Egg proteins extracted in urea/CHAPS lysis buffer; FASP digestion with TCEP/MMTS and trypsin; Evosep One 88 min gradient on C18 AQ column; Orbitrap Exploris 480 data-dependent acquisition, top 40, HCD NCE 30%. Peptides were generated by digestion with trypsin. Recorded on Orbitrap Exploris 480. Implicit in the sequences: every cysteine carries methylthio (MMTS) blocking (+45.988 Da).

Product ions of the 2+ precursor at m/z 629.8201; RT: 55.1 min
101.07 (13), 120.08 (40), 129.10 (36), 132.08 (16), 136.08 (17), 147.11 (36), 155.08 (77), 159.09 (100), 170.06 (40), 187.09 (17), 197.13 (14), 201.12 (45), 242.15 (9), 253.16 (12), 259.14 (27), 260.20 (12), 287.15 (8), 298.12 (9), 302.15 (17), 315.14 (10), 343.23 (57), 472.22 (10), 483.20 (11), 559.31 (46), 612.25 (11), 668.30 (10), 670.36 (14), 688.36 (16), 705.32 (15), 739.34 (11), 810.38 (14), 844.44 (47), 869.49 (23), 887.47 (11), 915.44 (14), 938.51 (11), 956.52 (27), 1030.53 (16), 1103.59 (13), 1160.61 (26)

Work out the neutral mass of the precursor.
Subtract 1.00728 from the m/z and multiply the result by 2: 1257.626 Da.

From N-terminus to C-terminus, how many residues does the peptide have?
Residue count: 11.

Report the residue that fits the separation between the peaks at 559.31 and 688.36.
A difference of 129.05 is observed; it matches glutamate (E), residue mass 129.04.

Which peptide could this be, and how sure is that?
DIWGVEPSDIK
Match confidence: very strong, 99%
Other contenders: none found

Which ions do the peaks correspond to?
Imm-W (159.09); y8 (844.44); y5 (559.31); a2 (201.12); y1 (147.11); y6 (688.36); y9 (1030.53); y2 (260.20); b4 (472.22)

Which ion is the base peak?
The peak at m/z 159.09 is the ion Imm-W, which here means the immonium ion of tryptophan.

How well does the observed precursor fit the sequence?
Using the theoretical m/z of 629.8193, one obtains an error of +1.2 ppm.

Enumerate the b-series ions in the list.
b4.

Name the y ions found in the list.
y1, y2, y5, y6, y8 and y9.